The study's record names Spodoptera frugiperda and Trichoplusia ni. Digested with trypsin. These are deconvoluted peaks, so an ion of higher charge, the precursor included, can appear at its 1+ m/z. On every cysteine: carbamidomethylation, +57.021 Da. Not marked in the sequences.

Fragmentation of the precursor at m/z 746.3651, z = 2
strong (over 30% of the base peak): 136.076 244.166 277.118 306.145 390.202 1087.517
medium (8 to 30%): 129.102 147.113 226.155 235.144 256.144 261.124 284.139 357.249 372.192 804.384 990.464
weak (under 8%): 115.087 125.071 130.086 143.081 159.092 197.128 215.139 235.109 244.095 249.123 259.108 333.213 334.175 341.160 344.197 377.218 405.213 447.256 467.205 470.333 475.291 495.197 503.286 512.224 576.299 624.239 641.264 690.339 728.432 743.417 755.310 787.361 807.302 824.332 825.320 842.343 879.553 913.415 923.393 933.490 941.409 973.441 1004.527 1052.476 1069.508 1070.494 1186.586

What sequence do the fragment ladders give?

Precursor m/z 746.3651, charge 2+, neutral mass 1490.716 Da.

y-ion ladder, read starting at the C-terminus, from H2O plus a proton (19.018):
y1 147.113: +128.095 = K
y3 333.213: +186.100 = possibly S + V (order not shown)
y4 447.256: +114.043 = N
y5 576.299: +129.043 = E
y6 690.339: +114.040 = N
y 804.384: +114.045 = a mass that would fit N, or G + G
y 990.464: +186.080 = W
y 1087.517: +97.053 = P
y 1186.586: +99.069 = V
Remaining mass between the last y ion and MH+: 305.14 = an unassigned stretch

Reading the b ions from the N-terminus, with a proton (1.007) as the start:
b2 143.081: +142.074 = a mass that would fit A + A
b3 306.145: +163.064 = Y
b4 405.213: +99.068 = V

The steps fix <gap 142.074>YVPW<gap 114.045>NEN<gap 186.100>K, where a mass stands for residues that they leave open.

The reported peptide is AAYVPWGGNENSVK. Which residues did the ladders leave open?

142.074 = AA (calculated 142.074)
114.045 = GG (calculated 114.043)
186.100 = SV (calculated 186.100)
Its calculated mass is 1490.715 Da, and the precursor gives 1490.716.

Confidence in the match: near certain, 99%
Peak assignments: y1 (147.11) | y3 (333.21) | y4 (447.26) | y5 (576.30) | y6 (690.34) | y8 (804.38) | y9 (990.46) | y10 (1087.52) | y11 (1186.59) | b2 (143.08) | b3 (306.15) | b4 (405.21) | y1-H2O (129.10) | y1-NH3 (130.09) | y8-NH3 (787.36) | y9-NH3 (973.44) | y10-H2O (1069.51) | y10-NH3 (1070.49) | b2-H2O (125.07) | a2 (115.09) | a4 (377.22) | int(VP) (197.13) | int(AY) (235.11) | int(NE) (244.10) | int(PW-CO) (256.14) | int(PW) (284.14) | int(AYV) (334.18) | int(PWG) (341.16) | int(PWGGN) (512.22) | int(PWGGNE) (641.26) | immonium Y (136.08) | immonium W (159.09)